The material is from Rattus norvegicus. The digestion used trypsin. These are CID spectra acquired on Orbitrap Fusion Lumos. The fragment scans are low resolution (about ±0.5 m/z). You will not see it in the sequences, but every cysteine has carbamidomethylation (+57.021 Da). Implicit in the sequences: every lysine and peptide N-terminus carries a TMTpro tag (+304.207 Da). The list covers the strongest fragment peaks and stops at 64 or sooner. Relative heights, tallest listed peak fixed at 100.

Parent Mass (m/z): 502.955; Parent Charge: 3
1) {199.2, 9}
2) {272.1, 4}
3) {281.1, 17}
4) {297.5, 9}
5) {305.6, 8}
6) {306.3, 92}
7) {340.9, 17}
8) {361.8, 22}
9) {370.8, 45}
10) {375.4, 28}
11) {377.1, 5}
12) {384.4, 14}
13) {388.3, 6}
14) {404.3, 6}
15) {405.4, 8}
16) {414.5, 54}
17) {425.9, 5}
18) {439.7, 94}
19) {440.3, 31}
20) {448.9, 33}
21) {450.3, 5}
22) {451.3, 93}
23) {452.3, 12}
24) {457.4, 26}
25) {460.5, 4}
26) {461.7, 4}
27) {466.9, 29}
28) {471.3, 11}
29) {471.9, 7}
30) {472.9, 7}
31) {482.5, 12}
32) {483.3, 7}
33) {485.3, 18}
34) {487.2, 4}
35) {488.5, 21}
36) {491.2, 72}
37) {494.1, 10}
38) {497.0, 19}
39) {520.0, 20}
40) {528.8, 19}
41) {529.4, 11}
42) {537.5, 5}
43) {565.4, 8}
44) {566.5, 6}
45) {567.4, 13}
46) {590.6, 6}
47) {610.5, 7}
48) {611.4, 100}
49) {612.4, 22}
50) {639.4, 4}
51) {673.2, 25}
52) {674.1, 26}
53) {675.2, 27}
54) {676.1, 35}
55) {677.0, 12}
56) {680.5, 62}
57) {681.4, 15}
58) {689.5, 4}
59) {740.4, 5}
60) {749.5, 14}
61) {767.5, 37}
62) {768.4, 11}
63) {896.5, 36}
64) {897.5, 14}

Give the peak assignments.
y2++ 306.3, b3++ 340.9, y3++ 370.8, b4-H2O++ 375.4, b4++ 384.4, b1+ 404.3, y4-H2O++ 405.4, y4++ 414.5, b5-H2O++ 439.7, b5++ 448.9, y1+ 451.3, y1+ iso1 452.3, y5-H2O++ 461.7, precursor-H2O+++ 497.0, b6-H2O++ 520.0, b6++ 528.8, b2+ 567.4, y2+ 611.4, y2+ iso1 612.4, b3+ 680.5, b3+ iso1 681.4, y3+ 740.4, b4-H2O+ 749.5, b4+ 767.5, b4+ iso1 768.4, b5+ 896.5, b5+ iso1 897.5

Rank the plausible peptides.
VYLSECK - confident, 99%

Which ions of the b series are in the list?
b1, b2, b3, b4, b5 and b6.

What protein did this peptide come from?
Plasminogen (Plg, Q01177), residues 98 to 104.

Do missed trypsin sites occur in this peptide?
Count: 0.